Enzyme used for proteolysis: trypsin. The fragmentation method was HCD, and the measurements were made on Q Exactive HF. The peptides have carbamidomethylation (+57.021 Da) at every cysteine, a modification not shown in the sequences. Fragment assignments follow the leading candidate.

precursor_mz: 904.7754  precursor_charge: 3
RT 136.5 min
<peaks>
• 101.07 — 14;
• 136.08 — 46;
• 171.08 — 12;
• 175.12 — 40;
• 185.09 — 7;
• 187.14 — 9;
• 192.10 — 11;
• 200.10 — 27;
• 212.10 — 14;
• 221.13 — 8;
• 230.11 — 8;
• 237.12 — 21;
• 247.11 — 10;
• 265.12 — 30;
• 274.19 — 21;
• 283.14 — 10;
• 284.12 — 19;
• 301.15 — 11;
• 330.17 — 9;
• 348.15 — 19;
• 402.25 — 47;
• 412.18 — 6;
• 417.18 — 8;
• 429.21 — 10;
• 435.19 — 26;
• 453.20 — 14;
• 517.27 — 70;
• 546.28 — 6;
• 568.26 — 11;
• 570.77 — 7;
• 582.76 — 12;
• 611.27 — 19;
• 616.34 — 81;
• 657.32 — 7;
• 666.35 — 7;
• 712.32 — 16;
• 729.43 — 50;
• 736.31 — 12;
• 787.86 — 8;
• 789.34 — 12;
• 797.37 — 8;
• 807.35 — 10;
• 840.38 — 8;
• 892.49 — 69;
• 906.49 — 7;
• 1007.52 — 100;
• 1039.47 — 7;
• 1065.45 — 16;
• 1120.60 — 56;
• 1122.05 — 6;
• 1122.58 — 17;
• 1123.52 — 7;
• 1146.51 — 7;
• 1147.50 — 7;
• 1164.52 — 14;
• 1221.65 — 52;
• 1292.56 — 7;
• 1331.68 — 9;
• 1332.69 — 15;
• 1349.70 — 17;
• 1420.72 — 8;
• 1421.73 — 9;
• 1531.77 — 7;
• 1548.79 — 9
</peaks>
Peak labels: 175.12 y1 | 274.19 y2 | 402.25 y3 | 729.43 y6 | 892.49 y7 | 1007.52 y8 | 1120.60 y9 | 1221.65 y10 | 1349.70 y11 | 1420.72 y12 | 1548.79 y14 | 265.12 b2 | 453.20 b4 | 736.31 b7 | 807.35 b8 | 1065.45 b11 | 1164.52 b12 | 1292.56 b14 | 1331.68 y11-H2O | 1332.69 y11-NH3 | 666.35 y11-H2O 2+ | 1531.77 y14-NH3 | 1122.05 y22-NH3 2+ | 247.11 b2-H2O | 348.15 b3-H2O | 435.19 b4-H2O | 789.34 b8-H2O | 1146.51 b12-H2O | 1147.50 b12-NH3 | 237.12 a2 | 185.09 internal SP | 200.10 internal AQ | 212.10 internal QT-H2O | 230.11 internal QT | 283.14 internal SNV-H2O | 284.12 internal PAD | 301.15 internal SNV | 330.17 internal TLD | 412.18 internal PADAG | 101.07 immonium Q | 136.08 immonium Y | 1421.73 y12 isotope
Rank 1: YTTSPADAGSNVGAAQTLDYVVQ(+0.98)QVR (prob. 90%); else YTTSPADAGSNVGAAQTLDYVVQQ(+0.98)VR (prob. 5%)
Chemical formula: C116H182N32O43; Monoisotopic mass: 2711.3039 Da; Intensity explained: 72%; Bonds covered: 16 of 25; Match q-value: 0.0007; Measured neutral mass: 2711.304 Da; Residues whose order the peaks leave open: Y1-T2, T3-S4, P5-D7, G9-N11, G13-A14, V21-Q23